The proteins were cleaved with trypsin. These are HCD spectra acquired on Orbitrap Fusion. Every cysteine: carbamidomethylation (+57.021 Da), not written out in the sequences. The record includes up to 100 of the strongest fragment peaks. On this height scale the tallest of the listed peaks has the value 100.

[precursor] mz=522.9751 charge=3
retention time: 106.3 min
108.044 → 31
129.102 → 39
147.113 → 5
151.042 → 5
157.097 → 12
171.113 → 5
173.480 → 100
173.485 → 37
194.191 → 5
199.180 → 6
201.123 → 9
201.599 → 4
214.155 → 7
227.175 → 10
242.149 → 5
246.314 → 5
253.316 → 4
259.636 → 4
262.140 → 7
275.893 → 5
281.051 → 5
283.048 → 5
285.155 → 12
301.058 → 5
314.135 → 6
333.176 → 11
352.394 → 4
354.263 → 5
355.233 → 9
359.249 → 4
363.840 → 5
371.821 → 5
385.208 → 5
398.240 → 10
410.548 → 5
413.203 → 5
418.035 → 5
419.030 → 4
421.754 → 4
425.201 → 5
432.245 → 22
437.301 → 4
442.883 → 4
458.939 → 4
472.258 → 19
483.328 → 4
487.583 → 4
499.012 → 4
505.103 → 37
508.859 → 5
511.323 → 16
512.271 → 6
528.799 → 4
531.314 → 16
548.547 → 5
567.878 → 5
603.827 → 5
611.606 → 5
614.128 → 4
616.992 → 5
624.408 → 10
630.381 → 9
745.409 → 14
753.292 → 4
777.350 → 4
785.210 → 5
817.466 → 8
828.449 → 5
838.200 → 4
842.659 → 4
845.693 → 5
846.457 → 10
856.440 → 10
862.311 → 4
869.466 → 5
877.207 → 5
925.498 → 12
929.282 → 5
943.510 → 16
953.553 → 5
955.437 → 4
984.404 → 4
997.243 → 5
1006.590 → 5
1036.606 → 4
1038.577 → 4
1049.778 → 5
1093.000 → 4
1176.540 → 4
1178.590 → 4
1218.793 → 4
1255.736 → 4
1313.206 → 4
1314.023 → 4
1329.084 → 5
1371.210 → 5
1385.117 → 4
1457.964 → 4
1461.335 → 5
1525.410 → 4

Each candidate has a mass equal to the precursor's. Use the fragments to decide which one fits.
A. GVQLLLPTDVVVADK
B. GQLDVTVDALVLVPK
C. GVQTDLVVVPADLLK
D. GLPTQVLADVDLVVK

GVQLLLPTDVVVADK, choice A. Count the b and y ions that match: 17 for A, 1 for B, 3 for C and 2 for D.

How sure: very strong, 99%
Fragment assignments:
129.10 → a2
147.11 → y1
157.10 → b2
262.14 → y2
285.16 → b3
314.14 → PTD internal
333.18 → y3
355.23 → QLL internal
385.21 → VVAD internal
398.24 → b4
413.20 → PTDV internal
432.25 → y4
472.26 → y9^2
483.33 → a5
511.32 → b5
512.27 → PTDVV internal
528.80 → y10^2
531.31 → y5
624.41 → b6
630.38 → y6
745.41 → y7
828.45 → y8-18
846.46 → y8
925.50 → y9-18
943.51 → y9
1036.61 → b10
1038.58 → y10-18